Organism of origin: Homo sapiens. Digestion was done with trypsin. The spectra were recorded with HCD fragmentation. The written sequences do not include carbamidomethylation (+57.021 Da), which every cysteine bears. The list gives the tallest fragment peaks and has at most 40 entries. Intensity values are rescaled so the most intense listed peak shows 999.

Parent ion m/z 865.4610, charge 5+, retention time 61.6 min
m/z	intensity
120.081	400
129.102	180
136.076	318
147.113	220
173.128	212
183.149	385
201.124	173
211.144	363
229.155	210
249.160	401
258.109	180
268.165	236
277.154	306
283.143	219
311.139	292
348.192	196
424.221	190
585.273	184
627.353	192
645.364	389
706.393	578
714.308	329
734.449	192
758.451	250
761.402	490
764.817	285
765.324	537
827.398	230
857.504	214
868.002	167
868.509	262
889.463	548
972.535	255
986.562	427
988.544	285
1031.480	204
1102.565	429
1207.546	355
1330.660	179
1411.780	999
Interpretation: YIAPTVLVDVQETEPVMQEEIFGPILPIVNVQSVDEAIK (fairly high)
Precursor error: +0.9 ppm
Intensity explained: 73%
Cleavages seen: 13 of 38
Measured neutral mass: 4322.269 Da
Residues the ladder does not order: Y1-I2, P4-V6, V10-G23, P24-L26, P27-V29, S33-I38
Peak labels: 147.113 is y1, 761.402 is y7, 889.463 is y8, 988.544 is y9, 1102.565 is y10, 1411.780 is y13, 706.393 is y13^2, 868.002 is y16^2, 277.154 is b2, 348.192 is b3, 645.364 is b6, 758.451 is b7, 857.504 is b8, 972.535 is b9, 129.102 is y1-H2O, 627.353 is b6-H2O, 249.160 is a2, 173.128 is internal-TV-CO, 183.149 is internal-PI-CO, 201.124 is internal-TV, 211.144 is internal-PI, 258.109 is internal-QE, 268.165 is internal-GPI, 585.273 is internal-PVMQE, 714.308 is internal-PVMQEE, 120.081 is immonium F, 136.076 is immonium Y, 868.509 is y16^2 iso1